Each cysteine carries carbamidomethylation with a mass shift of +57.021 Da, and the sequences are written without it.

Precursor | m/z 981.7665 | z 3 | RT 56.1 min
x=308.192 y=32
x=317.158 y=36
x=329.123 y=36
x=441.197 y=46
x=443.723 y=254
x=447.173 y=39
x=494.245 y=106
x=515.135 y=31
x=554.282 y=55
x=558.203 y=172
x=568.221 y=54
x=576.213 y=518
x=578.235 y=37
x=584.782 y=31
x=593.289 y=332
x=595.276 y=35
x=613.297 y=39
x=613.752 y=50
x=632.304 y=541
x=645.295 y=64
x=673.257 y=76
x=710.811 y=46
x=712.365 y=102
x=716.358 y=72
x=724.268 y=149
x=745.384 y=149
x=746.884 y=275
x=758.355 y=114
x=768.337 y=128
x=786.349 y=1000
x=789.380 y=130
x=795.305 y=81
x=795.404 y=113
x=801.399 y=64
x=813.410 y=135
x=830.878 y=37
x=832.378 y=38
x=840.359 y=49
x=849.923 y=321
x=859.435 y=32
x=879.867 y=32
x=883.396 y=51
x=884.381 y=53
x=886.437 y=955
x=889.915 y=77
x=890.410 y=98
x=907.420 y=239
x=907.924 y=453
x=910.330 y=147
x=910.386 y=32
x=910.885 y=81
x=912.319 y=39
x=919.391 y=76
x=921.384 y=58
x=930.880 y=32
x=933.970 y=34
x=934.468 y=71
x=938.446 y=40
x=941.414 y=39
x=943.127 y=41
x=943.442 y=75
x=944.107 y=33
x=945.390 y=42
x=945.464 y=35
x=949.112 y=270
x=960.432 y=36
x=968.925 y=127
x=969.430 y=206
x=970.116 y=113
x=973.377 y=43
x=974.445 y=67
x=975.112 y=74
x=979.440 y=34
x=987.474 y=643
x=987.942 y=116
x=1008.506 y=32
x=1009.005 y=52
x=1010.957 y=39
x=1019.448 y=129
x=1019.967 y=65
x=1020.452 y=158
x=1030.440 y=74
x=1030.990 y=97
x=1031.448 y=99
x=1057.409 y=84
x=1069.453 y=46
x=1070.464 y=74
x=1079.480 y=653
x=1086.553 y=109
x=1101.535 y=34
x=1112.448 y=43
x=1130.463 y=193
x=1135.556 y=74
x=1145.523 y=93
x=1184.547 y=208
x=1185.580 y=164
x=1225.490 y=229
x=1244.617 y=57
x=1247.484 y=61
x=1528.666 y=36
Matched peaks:
632.304	y5
745.384	y6
1185.580	y10
593.289	y10^2
746.884	y13^2
907.420	y16^2
1079.480	y19^2
1184.547	y21^2
447.173	b4
576.213	b5
673.257	b6
786.349	b7
883.396	b8
1130.463	b10
584.782	y10-NH3^2
938.446	y17-H3PO4^2
1070.464	y19-H2O^2
1135.556	y21-H3PO4^2
558.203	b5-H2O
768.337	b7-H2O
1112.448	b10-H2O
758.355	a7
949.112	parent-H3PO4^3
441.197	int(LPDD)
554.282	int(PDDLL)
907.924	y16^2 iso1
Peptide: TEESEPLPSCPGS[Phospho]PPLPDDLLPLDCK
Estimated probability: 0.90
Other contenders: none found
PTMs: phosphorylation on S13 | Elemental formula: C123H196N29O48PS2 | Theoretical neutral mass: 2942.2967 Da | Precursor mass error: -6.4 ppm | Explained intensity: 45% | Cleavages seen: 10 of 25 | Source protein: STAGA complex 65 subunit gamma (SUPT7L, O94864) | Taxon: Homo sapiens

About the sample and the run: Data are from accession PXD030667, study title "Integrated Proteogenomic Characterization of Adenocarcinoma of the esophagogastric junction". Species: Homo sapiens. Protease for the digest: trypsin. Spectrometer: autoflex.